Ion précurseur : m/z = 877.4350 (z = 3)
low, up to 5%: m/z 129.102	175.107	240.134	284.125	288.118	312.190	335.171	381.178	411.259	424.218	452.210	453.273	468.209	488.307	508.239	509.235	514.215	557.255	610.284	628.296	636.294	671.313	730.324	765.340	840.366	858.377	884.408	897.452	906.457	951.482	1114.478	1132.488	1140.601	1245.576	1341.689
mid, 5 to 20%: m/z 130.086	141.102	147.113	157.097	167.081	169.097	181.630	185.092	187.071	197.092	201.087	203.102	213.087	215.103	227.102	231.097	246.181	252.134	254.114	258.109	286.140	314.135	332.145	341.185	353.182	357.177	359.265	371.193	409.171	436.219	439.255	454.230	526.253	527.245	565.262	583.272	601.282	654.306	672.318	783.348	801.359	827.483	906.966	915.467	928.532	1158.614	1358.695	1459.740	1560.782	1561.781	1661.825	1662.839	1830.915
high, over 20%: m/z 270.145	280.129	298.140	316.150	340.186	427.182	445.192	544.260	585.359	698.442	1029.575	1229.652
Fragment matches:
y1	147.113
y2	246.181
y3	359.265
y4	488.307
y5	585.359
y6	698.442
y7	827.483
y8	928.532
y9	1029.575
y10	1158.614
y11	1229.652
y12	1358.695
y13	1459.740
y14	1560.782
y15	1661.825
y17(2+)	915.467
b2	215.103
b3	316.150
b4	445.192
b5	544.260
b6	601.282
b7	730.324
b8	801.359
y1-H2O	129.102
y1-NH3	130.086
y10-H2O	1140.601
y12-NH3	1341.689
y17-H2O(2+)	906.457
y17-NH3(2+)	906.966
b2-H2O	197.092
b3-H2O	298.140
b4-H2O	427.182
b5-H2O	526.253
b6-H2O	583.272
b8-H2O	783.348
internal AP-CO	141.102
internal VG	157.097
internal AP	169.097
internal TT-CO	175.107
internal TT-H2O	185.092
internal GE	187.071
internal EA	201.087
internal TT	203.102
internal TE-H2O	213.087
internal PE	227.102
internal TE	231.097
internal APA	240.134
internal PAT-H2O	252.134
internal GEA	258.109
internal PAT	270.145
internal EVG	286.140
internal TTE-H2O	314.135
internal TTE	332.145
internal ELP	340.186
internal VGEA	357.177
internal PATT	371.193
internal PEIV	439.255
internal LPEI	453.273
y14+i	1561.781
y15+i	1662.839
ID: (ac)-ATTEVGEAPATTTEAETTELPEIVK
Reliability: 90%
Modifications: acetylation on the N-terminus | Calculated mass: 2629.2858 Da | Mass error: -1.0 ppm | Share of listed intensity explained: 79% | Bonds covered: 22 of 24 | Order taken from the database: A1-T2, P9-A10

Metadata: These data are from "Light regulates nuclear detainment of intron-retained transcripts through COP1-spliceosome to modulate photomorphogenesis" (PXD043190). The specimen is from Arabidopsis thaliana. The sample: genotype: DCS3 overexpression (HA tag); treatment: immunoprecipitation bait DCS3 (HA tag). Enzyme used for proteolysis: trypsin. MS instrument: Orbitrap Fusion | fragmentation: HCD.